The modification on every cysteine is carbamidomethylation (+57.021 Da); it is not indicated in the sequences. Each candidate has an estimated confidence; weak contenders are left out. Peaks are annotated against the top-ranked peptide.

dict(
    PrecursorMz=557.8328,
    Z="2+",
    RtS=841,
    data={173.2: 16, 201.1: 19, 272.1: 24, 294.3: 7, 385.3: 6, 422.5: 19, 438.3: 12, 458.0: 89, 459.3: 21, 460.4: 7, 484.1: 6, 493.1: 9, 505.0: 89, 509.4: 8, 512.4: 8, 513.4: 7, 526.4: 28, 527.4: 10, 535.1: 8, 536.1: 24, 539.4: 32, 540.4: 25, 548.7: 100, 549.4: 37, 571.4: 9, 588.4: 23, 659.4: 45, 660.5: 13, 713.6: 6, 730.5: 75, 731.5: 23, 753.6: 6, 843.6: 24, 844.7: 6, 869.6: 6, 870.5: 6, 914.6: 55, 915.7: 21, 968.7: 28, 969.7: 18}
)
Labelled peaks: 459.3 y4; 588.4 y5; 659.4 y6; 730.5 y7; 843.6 y8; 422.5 y8++; 914.6 y9; 458.0 y9++; 201.1 b2; 272.1 b3; 385.3 b4; 527.4 b6; 869.6 b9; 968.7 b10; 571.4 y5-NH3; 438.3 b5-H2O; 509.4 b6-H2O; 173.2 a2; 548.7 parent-H2O++; 460.4 y4 isotope; 660.5 y6 isotope; 731.5 y7 isotope; 844.7 y8 isotope; 915.7 y9 isotope; 969.7 b10 isotope
Candidate: TVALAAERGVK (prob. 0.99)
Elemental formula: C48H87N15O15 | Bond coverage: 8 of 10 | From protein: 5-oxoprolinase subunit A (pxpA, P42963) | Organism: Bacillus subtilis | Precursor neutral mass: 1113.651 Da

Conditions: In terms of species, the sample is from Bacillus subtilis subsp. subtilis str. 168. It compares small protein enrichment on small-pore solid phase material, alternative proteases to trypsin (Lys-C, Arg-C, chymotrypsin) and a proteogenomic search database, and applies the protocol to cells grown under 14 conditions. The sample: strain: 168 trp+; material: cells (intracellular proteins); extract: Lys-C digest; method: LTQ Orbitrap Elite, CID. Cleavage enzyme: trypsin. For these spectra the fragmentation method was CID. Fragment m/z values are accurate only to about 0.5.